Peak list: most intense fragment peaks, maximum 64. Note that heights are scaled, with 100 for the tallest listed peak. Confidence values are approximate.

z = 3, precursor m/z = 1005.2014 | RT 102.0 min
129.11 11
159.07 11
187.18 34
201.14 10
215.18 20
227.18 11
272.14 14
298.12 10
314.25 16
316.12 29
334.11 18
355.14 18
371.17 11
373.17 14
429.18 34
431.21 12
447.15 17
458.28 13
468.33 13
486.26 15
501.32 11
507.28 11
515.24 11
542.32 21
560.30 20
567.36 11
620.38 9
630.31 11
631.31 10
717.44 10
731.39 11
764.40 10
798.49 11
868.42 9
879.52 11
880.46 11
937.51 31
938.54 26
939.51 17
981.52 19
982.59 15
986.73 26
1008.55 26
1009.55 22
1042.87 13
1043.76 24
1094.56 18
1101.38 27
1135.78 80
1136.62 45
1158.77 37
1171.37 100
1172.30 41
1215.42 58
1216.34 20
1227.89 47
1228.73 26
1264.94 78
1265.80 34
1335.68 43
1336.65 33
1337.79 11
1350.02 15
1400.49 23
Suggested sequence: TLTGIVIDSGDGVTHVIPVAEGYVIGSCIK
ID confidence: 90%
Modifications: none; Monoisotopic mass: 3012.5842 Da; Intensity explained: 36%; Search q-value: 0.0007; Protein match: Actin-related protein 3B (Actr3b, Q641P0); Protein's organism: Mus musculus; Neutral mass: 3012.582 Da; Stretches of unproven order: T1-L2, S9-I17, P18-V24, G26-K30
Peak annotations:
129.11: y_1-H2O
187.18: a_2
215.18: b_2
298.12: b_3-H2O
316.12: b_3
355.14: b_4-H2O
373.17: b_4
458.28: a_5
468.33: b_5-H2O
486.26: b_5
507.28: y_5
567.36: b_6-H2O
620.38: y_6
879.52: b_18-H2O 2+
1101.38: y_22 2+
1158.77: y_23 2+
1215.42: y_24 2+
1264.94: y_25 2+
1335.68: y_13
1336.65: y_13 iso1
1350.02: y_27 2+
1400.49: y_28 2+

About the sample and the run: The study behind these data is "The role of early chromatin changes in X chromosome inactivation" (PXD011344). Sample species: Mus musculus. Sample details: strain: TX1072 female embryonic stem cell line or derived clone; material: embryonic stem cell nuclear extract; extract: anti-FLAG immunoprecipitation, on-bead digest. The digestion used trypsin. Instrument: Orbitrap Fusion; fragmentation: HCD. MS2 resolution: low (0.5 m/z tolerance).